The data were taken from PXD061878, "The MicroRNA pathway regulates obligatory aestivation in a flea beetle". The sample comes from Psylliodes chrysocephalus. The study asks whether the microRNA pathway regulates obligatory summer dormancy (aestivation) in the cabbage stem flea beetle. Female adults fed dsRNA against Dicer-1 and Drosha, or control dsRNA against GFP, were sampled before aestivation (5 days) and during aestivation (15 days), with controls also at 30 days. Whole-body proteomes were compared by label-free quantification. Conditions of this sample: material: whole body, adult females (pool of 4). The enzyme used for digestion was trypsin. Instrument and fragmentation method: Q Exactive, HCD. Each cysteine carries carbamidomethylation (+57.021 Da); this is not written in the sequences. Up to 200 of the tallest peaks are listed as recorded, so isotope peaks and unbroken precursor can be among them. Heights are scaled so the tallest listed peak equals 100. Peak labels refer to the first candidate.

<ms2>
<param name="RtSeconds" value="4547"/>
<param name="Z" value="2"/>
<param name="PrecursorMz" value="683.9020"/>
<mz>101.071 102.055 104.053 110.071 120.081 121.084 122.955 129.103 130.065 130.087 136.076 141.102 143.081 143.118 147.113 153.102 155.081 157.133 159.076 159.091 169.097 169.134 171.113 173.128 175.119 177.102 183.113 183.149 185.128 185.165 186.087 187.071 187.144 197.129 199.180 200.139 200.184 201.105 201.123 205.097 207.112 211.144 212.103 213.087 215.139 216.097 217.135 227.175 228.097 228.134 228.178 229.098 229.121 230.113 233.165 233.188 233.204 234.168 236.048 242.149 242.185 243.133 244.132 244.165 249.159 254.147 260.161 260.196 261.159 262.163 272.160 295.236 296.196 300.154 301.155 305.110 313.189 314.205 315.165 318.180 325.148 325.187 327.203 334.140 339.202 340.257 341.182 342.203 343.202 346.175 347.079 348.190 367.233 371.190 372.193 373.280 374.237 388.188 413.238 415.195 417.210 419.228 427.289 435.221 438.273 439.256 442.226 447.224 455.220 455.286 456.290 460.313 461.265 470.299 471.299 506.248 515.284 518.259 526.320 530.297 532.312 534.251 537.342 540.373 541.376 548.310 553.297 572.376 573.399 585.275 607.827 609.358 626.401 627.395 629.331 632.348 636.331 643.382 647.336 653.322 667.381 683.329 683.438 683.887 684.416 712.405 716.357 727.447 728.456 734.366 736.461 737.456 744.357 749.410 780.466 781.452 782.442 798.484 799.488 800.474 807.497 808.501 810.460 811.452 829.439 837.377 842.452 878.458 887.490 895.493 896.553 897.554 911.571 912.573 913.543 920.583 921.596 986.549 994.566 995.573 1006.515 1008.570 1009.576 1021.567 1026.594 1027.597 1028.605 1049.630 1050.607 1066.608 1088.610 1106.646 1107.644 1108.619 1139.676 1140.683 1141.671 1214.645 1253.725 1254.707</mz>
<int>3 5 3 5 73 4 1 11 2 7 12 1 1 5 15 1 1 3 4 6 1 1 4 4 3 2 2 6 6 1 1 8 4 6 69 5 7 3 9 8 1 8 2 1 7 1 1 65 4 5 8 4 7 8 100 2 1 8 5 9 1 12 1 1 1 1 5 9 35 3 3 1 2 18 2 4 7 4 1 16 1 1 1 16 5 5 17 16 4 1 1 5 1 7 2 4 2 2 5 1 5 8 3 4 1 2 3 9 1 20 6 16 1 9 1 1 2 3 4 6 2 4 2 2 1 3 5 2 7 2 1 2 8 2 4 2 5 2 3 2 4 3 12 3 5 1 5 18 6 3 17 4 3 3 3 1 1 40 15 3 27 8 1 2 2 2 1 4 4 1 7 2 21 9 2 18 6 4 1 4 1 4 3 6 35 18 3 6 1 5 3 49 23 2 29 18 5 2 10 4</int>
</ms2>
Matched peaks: 102.055 E immonium, 120.081 F immonium, 121.084 F immonium 13C, 129.103 y1-18, 130.087 y1-17, 136.076 Y immonium, 147.113 y1, 233.165 a2, 234.168 a2 13C, 242.185 y2-18, 260.196 y2, 261.159 b2, 262.163 b2 13C, 296.196 int ISI-18, 300.154 int GEL, 301.155 int GEL 13C, 314.205 int ISI, 318.180 b3, 334.140 int FGE, 348.190 int LAY, 371.190 int GELA, 372.193 int GELA 13C, 373.280 y3, 419.228 a4, 427.289 int ISII, 435.221 int AYIS, 447.224 b4, 460.313 y4, 573.399 y5, 736.461 y6, 807.497 y7, 808.501 y7 13C, 920.583 y8, 1049.630 y9, 1106.646 y10, 1107.644 y10 13C, 1253.725 y11
Sequences that fit:
- LFGELAYISIIK | 0.99
PTMs: none; Calculated mass: 1365.7908 Da; Mass error: -1.0 ppm; Matched intensity: 39%; Neutral mass: 1365.789 Da; Order taken from the database: none